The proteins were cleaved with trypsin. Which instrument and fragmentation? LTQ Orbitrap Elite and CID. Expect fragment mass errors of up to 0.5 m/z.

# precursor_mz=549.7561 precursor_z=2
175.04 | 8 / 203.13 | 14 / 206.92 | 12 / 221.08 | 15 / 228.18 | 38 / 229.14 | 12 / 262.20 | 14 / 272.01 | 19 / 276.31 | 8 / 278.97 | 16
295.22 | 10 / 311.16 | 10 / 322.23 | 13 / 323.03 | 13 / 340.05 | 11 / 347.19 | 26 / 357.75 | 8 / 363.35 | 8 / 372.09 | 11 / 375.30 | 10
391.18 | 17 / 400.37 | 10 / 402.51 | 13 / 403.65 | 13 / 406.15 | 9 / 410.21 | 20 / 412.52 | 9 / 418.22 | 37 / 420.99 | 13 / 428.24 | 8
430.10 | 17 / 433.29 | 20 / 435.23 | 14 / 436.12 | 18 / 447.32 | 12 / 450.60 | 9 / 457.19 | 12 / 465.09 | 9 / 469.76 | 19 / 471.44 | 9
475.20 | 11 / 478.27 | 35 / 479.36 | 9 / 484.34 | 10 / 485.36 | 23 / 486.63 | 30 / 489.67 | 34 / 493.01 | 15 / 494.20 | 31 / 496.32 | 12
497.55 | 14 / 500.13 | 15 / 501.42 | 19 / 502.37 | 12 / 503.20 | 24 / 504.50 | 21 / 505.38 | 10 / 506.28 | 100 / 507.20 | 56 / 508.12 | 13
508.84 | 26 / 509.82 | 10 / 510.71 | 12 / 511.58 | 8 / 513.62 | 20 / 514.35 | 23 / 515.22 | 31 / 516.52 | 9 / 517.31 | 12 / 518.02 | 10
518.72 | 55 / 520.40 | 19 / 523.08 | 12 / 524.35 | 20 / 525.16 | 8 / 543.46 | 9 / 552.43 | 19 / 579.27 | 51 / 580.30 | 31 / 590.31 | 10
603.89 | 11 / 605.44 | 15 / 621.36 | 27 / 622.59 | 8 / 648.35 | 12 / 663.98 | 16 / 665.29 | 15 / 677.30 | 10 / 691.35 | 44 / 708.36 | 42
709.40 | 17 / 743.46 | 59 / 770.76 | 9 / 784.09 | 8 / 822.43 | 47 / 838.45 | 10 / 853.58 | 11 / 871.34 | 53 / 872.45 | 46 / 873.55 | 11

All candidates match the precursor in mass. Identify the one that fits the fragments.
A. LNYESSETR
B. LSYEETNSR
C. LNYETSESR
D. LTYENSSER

C, LNYETSESR. b and y ions matched: 10 for A, 4 for B, 12 for C and 7 for D.

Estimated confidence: 0.99
Marked peaks: y7 (871.34); y5 (579.27); b6-NH3 or y6-NH3 (691.35); y6 (708.36); b2 (228.18); y4 (478.27); b5 (621.36); b4-NH3 (503.20); y3 or b3 (391.18); y6 isotope (709.40); y2 (262.20); y4 isotope (479.36)